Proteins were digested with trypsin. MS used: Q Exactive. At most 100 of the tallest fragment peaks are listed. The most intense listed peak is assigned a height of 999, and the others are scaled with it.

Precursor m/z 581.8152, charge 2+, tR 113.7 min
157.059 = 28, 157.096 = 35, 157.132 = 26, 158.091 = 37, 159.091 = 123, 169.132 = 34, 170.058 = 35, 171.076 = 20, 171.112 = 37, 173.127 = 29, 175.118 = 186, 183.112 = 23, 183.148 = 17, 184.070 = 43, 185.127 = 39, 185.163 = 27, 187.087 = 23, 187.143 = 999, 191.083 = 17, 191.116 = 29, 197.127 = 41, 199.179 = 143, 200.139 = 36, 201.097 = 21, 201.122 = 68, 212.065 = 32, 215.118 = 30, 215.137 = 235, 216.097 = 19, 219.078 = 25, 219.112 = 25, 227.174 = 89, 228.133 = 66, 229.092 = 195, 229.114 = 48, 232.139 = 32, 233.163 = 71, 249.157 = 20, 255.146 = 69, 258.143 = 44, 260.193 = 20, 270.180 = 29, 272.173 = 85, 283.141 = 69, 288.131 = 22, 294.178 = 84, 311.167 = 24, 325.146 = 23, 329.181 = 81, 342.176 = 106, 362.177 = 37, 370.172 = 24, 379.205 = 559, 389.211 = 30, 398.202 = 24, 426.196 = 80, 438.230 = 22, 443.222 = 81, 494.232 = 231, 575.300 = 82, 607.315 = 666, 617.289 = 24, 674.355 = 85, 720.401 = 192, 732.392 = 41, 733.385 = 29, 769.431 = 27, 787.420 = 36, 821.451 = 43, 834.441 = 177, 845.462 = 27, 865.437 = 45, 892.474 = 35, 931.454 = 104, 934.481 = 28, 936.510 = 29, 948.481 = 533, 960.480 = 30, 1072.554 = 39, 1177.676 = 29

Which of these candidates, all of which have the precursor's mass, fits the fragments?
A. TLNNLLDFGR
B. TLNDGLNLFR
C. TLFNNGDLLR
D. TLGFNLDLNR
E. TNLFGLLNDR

A, i.e. TLNNLLDFGR. The matched b and y ions number 11 for A, 5 for B, 3 for C, 3 for D and 4 for E.

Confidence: firm, 99%
Peak assignments: y(1) +R = 175.118; y(2) +G = 232.139; y(3) +F = 379.205; y(4) +D = 494.232; y(5) +L = 607.315; y(6) +L = 720.401; y(7) +N = 834.441; y(8) +N = 948.481; b(2) +TL = 215.137; b(3) +N = 329.181; b(4) +N = 443.222; y(1)-NH3 = 158.091; y(3)-NH3 = 362.177; y(8)-NH3 = 931.454; b(2)-H2O = 197.127; b(3)-H2O = 311.167; b(4)-NH3 = 426.196; a(2) = 187.143; internal-LL-CO = 199.179; internal-LN-CO = 200.139; internal-NN-CO = 201.097; internal-LL = 227.174; internal-LN = 228.133; internal-NN = 229.092; internal-LNN = 342.176